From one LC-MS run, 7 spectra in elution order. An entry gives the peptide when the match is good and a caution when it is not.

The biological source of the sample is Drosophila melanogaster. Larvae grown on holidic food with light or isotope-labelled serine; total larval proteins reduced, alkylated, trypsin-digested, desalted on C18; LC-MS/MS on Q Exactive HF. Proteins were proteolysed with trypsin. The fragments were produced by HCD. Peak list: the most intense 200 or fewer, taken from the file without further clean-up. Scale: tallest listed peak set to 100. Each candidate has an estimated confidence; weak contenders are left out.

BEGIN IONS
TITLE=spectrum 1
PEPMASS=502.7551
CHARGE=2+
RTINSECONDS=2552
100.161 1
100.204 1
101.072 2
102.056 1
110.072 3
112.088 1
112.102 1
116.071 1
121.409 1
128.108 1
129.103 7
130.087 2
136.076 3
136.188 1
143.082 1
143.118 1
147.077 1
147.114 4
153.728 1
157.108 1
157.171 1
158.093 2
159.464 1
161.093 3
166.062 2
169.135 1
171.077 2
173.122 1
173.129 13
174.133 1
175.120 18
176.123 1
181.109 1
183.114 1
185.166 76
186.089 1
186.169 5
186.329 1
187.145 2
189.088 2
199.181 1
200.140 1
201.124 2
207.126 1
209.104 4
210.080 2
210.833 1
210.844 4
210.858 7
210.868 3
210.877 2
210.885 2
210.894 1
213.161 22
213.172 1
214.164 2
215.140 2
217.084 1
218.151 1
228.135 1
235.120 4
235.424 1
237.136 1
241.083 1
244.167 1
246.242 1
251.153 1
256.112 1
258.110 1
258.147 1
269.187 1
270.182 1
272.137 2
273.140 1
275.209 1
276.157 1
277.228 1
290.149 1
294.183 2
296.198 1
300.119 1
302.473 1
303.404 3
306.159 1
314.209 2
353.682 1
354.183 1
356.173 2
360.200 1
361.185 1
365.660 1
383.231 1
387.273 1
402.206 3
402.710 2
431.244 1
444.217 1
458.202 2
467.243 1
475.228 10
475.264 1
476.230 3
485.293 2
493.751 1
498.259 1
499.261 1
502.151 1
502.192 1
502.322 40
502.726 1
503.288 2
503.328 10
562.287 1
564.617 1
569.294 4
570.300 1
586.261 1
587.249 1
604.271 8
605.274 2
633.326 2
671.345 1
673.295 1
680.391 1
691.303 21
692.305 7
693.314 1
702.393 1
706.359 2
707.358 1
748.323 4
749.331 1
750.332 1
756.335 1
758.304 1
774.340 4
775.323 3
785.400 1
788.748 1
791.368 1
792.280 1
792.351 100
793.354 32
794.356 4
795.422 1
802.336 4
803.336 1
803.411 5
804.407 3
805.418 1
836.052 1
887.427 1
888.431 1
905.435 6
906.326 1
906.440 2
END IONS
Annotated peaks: 102.056 (immonium E), 112.088 (immonium R-NH3), 157.108 (y1-H2O), 158.093 (y1-NH3), 161.093 (internal TS-CO), 171.077 (internal TS-H2O), 175.120 (y1), 176.123 (y1 M+1), 185.166 (a2), 186.089 (internal NA), 186.169 (a2 M+1), 187.145 (internal IT-CO), 189.088 (internal TS), 213.161 (b2), 214.164 (b2 M+1), 215.140 (internal IT), 217.084 (internal SE), 272.137 (y2-H2O), 290.149 (y2), 296.198 (b3-H2O), 314.209 (b3), 361.185 (y3), 383.231 (b4-H2O), 444.217 (y8-H2O++), 458.202 (y4-NH3), 475.228 (y4), 476.230 (y4 M+1), 493.751 (prec-H2O++), 586.261 (y5-H2O), 587.249 (y5-NH3), 604.271 (y5), 605.274 (y5 M+1), 673.295 (y6-H2O), 691.303 (y6), 692.305 (y6 M+1), 693.314 (y6 M+2), 774.340 (y7-H2O), 775.323 (y7-NH3), 792.351 (y7), 793.354 (y7 M+1), 794.356 (y7 M+2), 887.427 (y8-H2O), 888.431 (y8-H2O M+1), 905.435 (y8), 906.440 (y8 M+1)
Leading candidate: VITSENAN[Deamidated]R
Probability correct: 98%
Explained intensity: 63% | Order not shown by the fragments: none

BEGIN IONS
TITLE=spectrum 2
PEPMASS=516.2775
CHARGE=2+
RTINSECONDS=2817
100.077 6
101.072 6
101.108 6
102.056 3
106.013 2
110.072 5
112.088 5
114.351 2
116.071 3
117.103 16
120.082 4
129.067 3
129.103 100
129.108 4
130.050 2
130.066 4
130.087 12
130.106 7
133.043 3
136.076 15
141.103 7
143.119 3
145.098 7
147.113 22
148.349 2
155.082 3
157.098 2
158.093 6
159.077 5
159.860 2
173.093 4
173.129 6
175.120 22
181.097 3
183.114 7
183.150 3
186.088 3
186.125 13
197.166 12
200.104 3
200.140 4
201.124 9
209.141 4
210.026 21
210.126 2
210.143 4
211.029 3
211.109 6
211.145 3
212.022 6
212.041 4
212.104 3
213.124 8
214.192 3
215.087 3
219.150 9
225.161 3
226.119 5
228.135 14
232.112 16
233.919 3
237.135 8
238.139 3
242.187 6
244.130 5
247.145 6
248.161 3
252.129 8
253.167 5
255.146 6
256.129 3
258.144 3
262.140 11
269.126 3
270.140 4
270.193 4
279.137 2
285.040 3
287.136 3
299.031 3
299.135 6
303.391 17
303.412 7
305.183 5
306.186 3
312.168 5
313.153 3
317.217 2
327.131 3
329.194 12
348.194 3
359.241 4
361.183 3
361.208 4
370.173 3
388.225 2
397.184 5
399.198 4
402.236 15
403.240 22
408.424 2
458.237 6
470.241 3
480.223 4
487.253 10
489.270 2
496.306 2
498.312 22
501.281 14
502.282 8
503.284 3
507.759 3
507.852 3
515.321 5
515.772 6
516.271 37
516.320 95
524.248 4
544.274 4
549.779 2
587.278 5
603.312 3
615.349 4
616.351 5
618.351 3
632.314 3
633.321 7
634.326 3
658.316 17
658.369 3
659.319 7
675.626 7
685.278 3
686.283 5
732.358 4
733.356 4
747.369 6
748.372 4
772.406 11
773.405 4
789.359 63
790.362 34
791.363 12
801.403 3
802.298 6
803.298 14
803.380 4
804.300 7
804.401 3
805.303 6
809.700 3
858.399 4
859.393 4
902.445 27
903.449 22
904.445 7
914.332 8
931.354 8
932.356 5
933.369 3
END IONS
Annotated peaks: 101.108 (a1), 102.056 (immonium E), 112.088 (immonium R-NH3), 158.093 (y1-NH3), 175.120 (y1), 214.192 (a2), 225.161 (b2-NH3), 242.187 (b2), 255.146 (y2-NH3), 312.168 (y3-NH3), 329.194 (y3), 458.237 (y4), 515.772 (prec++), 516.271 (prec++ M+1), 587.278 (y5), 658.316 (y6), 659.319 (y6 M+1), 789.359 (y7), 790.362 (y7 M+1), 791.363 (y7 M+2), 902.445 (y8), 903.449 (y8 M+1), 904.445 (y8 M+2)
Leading candidate: KIMAEEGPR selected as M+1
Probability correct: 99%
Explained intensity: 25% | Order not shown by the fragments: G7-P8

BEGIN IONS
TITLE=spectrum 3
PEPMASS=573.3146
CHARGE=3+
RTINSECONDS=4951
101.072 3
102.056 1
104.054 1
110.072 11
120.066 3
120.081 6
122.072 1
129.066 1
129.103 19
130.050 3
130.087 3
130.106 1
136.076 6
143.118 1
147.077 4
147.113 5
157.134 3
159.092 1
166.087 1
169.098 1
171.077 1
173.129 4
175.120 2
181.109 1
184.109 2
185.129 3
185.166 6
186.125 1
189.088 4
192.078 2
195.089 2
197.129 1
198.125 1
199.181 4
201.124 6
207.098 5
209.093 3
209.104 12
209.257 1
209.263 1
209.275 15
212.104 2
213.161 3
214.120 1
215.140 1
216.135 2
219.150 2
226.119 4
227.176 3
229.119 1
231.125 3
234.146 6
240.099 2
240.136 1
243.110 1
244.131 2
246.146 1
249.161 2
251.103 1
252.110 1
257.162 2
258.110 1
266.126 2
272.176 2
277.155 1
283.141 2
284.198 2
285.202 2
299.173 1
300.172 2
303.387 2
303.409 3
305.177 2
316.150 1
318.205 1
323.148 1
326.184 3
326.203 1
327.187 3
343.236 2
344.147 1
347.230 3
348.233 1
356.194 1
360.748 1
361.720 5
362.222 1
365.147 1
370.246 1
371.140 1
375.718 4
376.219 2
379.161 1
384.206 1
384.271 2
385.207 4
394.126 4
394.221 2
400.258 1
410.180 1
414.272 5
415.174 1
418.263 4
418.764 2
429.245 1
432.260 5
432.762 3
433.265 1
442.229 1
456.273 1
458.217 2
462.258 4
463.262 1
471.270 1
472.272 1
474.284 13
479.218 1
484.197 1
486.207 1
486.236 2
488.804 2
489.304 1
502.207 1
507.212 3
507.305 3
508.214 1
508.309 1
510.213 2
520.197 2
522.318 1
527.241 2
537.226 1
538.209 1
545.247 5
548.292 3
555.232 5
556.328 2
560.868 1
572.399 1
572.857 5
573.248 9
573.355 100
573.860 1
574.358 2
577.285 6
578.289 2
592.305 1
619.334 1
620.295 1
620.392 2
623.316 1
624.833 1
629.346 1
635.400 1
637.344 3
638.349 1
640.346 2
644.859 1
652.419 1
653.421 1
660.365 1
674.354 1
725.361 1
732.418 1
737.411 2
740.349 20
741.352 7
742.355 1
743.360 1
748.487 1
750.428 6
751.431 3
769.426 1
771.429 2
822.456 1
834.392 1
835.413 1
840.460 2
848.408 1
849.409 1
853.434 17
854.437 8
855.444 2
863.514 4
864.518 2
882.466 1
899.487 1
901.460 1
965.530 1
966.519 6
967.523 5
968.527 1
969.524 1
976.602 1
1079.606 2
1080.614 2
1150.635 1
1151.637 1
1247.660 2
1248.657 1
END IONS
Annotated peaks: 110.072 (immonium H), 129.103 (y1-H2O), 130.087 (y1-NH3), 130.106 (y1-H2O M+1), 136.076 (immonium Y), 147.113 (y1), 216.135 (a2), 226.119 (b2-H2O), 234.146 (y2), 244.131 (b2), 283.141 (b3-H2O), 316.150 (internal DLS), 344.147 (internal DDL), 347.230 (y3), 348.233 (y3 M+1), 375.718 (b7++), 376.219 (b7++ M+1), 394.126 (internal YDD), 394.221 (internal GKHA), 429.245 (b4), 432.260 (b8++), 432.762 (b8++ M+1), 433.265 (b8++ M+2), 462.258 (y4), 463.262 (y4 M+1), 488.804 (b9++), 489.304 (b9++ M+1), 507.212 (internal IYDD), 508.214 (internal IYDD M+1), 548.292 (b5-H2O), 577.285 (y5), 578.289 (y5 M+1), 619.334 (b6-H2O), 637.344 (b6), 638.349 (b6 M+1), 732.418 (b7-H2O), 740.349 (y6), 741.352 (y6 M+1), 742.355 (y6 M+2), 743.360 (y6 M+3), 750.428 (b7), 751.431 (b7 M+1), 853.434 (y7), 854.437 (y7 M+1), 855.444 (y7 M+2), 863.514 (b8), 864.518 (b8 M+1), 966.519 (y8), 967.523 (y8 M+1), 968.527 (y8 M+2), 969.524 (y8 M+3), 976.602 (b9), 1079.606 (y9), 1080.614 (y9 M+1), 1150.635 (y10), 1151.637 (y10 M+1)
Leading candidate: DKGKHALIIYDDLSK selected as M+2
Probability correct: 90%
Explained intensity: 34% | Order not shown by the fragments: D1-K2, G3-K4

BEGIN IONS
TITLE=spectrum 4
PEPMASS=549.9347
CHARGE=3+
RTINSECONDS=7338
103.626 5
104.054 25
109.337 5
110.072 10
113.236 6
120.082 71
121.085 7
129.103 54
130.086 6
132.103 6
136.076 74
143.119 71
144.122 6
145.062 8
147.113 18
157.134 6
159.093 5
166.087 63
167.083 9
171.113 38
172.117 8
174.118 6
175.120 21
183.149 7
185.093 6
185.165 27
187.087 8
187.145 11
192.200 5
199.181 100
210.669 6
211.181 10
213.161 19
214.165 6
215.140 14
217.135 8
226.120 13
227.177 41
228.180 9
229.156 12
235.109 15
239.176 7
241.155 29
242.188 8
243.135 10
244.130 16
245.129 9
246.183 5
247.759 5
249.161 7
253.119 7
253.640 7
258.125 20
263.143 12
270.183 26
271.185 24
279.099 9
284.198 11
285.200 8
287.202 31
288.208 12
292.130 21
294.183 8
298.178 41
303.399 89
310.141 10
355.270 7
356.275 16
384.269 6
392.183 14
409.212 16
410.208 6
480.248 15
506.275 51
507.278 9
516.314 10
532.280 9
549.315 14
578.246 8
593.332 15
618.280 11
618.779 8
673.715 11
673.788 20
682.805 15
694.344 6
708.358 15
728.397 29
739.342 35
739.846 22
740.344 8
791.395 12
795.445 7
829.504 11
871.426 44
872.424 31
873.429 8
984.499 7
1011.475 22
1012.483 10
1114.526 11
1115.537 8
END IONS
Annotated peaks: 104.054 (immonium M), 120.082 (immonium F), 121.085 (immonium F M+1), 136.076 (immonium Y), 143.119 (a2), 144.122 (a2 M+1), 171.113 (b2), 172.117 (b2 M+1), 175.120 (y1), 245.129 (y2-NH3), 253.640 (y4++), 284.198 (b3), 506.275 (y4), 507.278 (y4 M+1), 618.280 (y10++), 618.779 (y10++ M+1), 673.788 (y11-H2O++), 682.805 (y11++), 694.344 (y6), 739.342 (y12++), 739.846 (y12++ M+1), 740.344 (y12++ M+2), 791.395 (b7), 1011.475 (b9), 1012.483 (b9 M+1)
Leading candidate: AVIELENYGMPFSR + a sodium ion in place of a proton (+21.982 Da) (site open)
Probability correct: 90%

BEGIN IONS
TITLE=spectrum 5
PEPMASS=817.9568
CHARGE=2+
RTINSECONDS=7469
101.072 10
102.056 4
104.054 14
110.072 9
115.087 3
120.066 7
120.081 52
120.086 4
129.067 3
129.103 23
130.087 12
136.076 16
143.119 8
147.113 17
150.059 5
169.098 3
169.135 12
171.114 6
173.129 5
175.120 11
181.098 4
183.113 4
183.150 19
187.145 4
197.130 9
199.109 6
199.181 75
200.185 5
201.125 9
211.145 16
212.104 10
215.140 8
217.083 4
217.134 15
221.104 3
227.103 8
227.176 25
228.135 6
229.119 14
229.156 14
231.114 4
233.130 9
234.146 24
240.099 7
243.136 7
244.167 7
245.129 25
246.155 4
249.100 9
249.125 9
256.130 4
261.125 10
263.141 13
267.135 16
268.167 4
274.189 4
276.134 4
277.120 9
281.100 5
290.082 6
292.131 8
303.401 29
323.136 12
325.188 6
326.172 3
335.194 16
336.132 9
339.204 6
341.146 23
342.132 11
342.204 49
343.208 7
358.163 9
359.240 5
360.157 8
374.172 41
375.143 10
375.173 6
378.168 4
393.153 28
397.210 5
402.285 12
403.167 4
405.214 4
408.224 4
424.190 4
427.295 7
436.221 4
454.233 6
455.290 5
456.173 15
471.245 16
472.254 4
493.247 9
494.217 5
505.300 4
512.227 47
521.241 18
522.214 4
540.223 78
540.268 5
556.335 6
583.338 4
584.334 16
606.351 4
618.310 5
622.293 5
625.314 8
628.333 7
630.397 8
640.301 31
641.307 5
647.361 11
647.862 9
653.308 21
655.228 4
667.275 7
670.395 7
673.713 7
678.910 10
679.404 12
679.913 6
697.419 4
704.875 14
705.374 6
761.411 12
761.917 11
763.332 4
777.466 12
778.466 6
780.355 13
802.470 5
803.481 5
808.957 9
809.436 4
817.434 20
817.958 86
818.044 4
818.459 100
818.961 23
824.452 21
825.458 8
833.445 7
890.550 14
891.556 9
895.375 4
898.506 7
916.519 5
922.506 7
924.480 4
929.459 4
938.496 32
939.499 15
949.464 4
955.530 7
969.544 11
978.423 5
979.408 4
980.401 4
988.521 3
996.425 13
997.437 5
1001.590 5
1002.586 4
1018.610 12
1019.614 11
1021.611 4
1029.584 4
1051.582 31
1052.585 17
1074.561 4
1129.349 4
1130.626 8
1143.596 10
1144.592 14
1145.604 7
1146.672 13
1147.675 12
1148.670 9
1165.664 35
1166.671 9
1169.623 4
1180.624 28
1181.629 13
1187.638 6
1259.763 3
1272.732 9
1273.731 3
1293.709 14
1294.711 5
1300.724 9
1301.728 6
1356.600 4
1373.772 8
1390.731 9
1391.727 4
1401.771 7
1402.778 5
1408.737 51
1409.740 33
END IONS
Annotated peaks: none made
Leading candidate: unidentified

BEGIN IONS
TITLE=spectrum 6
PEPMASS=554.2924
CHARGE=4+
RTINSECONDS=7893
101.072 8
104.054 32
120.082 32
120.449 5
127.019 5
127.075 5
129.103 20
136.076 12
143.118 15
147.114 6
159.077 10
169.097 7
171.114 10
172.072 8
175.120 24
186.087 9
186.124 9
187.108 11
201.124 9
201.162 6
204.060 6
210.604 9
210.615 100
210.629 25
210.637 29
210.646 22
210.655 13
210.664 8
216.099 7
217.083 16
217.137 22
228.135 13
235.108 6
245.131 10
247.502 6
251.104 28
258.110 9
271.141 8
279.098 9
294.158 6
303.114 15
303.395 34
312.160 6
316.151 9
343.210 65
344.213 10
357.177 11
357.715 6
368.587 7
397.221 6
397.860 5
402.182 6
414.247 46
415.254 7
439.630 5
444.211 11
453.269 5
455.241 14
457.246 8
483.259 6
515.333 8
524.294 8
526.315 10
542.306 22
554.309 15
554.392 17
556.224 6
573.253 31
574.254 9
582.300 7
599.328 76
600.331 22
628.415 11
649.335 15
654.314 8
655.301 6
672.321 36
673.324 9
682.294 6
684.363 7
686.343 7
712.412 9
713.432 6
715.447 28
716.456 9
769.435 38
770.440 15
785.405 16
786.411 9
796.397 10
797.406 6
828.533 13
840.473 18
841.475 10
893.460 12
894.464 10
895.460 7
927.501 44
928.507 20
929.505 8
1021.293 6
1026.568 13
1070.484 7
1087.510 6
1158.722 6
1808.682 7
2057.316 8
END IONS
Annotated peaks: 101.072 (immonium Q), 104.054 (immonium M), 143.118 (internal GL-CO), 159.077 (internal SA), 169.097 (internal AP), 171.114 (internal GL), 172.072 (internal GN), 175.120 (y1), 186.087 (internal GQ), 187.108 (internal VS), 216.099 (internal SAG), 217.083 (b2), 217.137 (internal IM-CO), 228.135 (internal VQ), 245.131 (internal IM), 258.110 (internal QE), 271.141 (internal GNV), 303.114 (internal MGN), 316.151 (b3), 343.210 (y3), 344.213 (y3 M+1), 357.177 (internal VQE), 397.221 (y4-NH3), 402.182 (internal MGNV), 414.247 (y4), 415.254 (y4 M+1), 444.211 (b4), 542.306 (y5), 556.224 (b5-NH3), 573.253 (b5), 574.254 (b5 M+1), 582.300 (y6-NH3), 599.328 (y6), 600.331 (y6 M+1), 654.314 (b6-H2O), 655.301 (b6-NH3), 672.321 (b6), 673.324 (b6 M+1), 712.412 (y7), 769.435 (y8), 770.440 (y8 M+1), 785.405 (b7), 786.411 (b7 M+1), 840.473 (y9), 841.475 (y9 M+1), 927.501 (y10), 928.507 (y10 M+1), 929.505 (y10 M+2), 1026.568 (y11), 1070.484 (b10-NH3), 1087.510 (b10)
Leading candidate: TDVQEVIMGNVVSAGLGQAPAR selected as M+2
Probability correct: 95%
Explained intensity: 55% | Order not shown by the fragments: T1-D2, M8-N10, P20-A21

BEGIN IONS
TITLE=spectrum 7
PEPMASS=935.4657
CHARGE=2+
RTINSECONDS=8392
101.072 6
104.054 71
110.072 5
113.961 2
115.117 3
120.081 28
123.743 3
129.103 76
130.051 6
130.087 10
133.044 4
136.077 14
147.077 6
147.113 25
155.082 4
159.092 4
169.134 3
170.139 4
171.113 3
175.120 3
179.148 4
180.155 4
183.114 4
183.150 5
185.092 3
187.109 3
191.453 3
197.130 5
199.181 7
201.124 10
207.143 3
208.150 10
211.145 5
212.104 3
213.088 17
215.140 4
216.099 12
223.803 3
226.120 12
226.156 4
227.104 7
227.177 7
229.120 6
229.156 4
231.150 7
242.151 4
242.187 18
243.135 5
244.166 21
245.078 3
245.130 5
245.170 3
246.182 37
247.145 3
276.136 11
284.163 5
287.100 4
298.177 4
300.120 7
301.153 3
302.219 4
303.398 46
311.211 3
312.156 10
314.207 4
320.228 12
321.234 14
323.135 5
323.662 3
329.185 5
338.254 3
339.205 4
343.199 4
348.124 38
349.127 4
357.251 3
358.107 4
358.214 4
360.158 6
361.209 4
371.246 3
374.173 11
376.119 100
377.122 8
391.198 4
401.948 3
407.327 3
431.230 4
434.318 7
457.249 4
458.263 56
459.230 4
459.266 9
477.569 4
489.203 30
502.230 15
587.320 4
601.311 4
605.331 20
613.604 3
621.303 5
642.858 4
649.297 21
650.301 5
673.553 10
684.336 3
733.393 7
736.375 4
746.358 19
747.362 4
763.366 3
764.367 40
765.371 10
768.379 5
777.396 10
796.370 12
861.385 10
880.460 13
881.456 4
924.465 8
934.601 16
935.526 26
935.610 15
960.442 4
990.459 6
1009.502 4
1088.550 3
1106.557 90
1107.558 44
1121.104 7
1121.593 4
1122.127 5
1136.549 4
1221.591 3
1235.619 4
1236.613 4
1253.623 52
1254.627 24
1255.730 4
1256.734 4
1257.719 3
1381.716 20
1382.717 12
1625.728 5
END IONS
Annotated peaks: 101.072 (immonium Q), 104.054 (immonium M), 120.081 (immonium F), 129.103 (y1-H2O), 130.051 (b1), 130.087 (y1-NH3), 147.113 (y1), 185.092 (internal PD-CO), 213.088 (internal PD), 227.104 (internal PE), 229.156 (y2-NH3), 242.187 (internal LK), 245.078 (b2), 245.130 (internal FP), 246.182 (y2), 276.136 (internal FQ), 312.156 (internal PDV), 343.199 (y3-H2O), 348.124 (a3), 349.127 (a3 M+1), 358.107 (b3-H2O), 360.158 (internal DML), 361.209 (y3), 374.173 (internal FPE), 376.119 (b3), 377.122 (b3 M+1), 458.263 (y4), 459.266 (y4 M+1), 489.203 (b4), 502.230 (internal PEFQ), 587.320 (y5-H2O), 605.331 (y5), 649.297 (internal PEFQF), 650.301 (internal PEFQF M+1), 733.393 (y6), 736.375 (a6), 746.358 (b6-H2O), 747.362 (b6-H2O M+1), 764.367 (b6), 765.371 (b6 M+1), 880.460 (y7), 881.456 (y7 M+1), 990.459 (b8), 1009.502 (y8), 1088.550 (y9-H2O), 1106.557 (y9), 1107.558 (y9 M+1), 1235.619 (y10-H2O), 1236.613 (y10-H2O M+1), 1253.623 (y10), 1254.627 (y10 M+1), 1381.716 (y11), 1382.717 (y11 M+1)
Leading candidate: [Formyl]-TDMLKFPEFQFPDVK
Probability correct: 90%
Explained intensity: 65% | Order not shown by the fragments: none